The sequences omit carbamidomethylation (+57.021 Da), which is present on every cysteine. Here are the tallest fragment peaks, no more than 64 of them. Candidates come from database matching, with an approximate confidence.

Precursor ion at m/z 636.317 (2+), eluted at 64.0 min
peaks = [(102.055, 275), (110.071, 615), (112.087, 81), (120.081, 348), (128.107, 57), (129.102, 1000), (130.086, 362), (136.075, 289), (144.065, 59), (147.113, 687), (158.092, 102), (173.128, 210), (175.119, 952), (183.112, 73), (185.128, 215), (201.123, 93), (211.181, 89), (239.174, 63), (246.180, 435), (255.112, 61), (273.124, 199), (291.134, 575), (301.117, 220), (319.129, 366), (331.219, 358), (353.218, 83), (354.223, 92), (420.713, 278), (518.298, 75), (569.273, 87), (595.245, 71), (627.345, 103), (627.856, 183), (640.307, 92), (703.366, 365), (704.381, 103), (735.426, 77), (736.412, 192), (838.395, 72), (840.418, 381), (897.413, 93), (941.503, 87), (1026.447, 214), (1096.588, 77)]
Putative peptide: (+42.01)-EFLHAQEEVK
Probability: 0.70
Next best: something else - 0.30
Interpreted peaks: y(1)-H2O = 129.102, y(1) = 147.113, H immonium = 110.071, a(2) = 291.134, y(2) = 246.180, y(7) = 840.418, b(2) = 319.129, y(6) = 703.366, y(1)-NH3 = 130.086, F immonium = 120.081, y(7)^2+ = 420.713, E immonium = 102.055, b(2)-H2O = 301.117, b(8) = 1026.447, b(7) = 897.413, b(5) = 640.307, b(4) = 569.273, a(1) = 144.065

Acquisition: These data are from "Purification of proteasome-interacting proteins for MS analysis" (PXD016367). Biological source: Homo sapiens. The study screens for proteins that interact with the proteasome in human HCT116 cells. Cells with an endogenous PSMD6-EGFP-3xFLAG knock-in and untagged wild-type cells were formaldehyde cross-linked, and proteasome complexes were affinity-purified with anti-FLAG beads for LC-MS/MS, with wild type as the background control. The peptides come from proteins digested with trypsin. The instrument was Q Exactive, and the fragmentation method was HCD.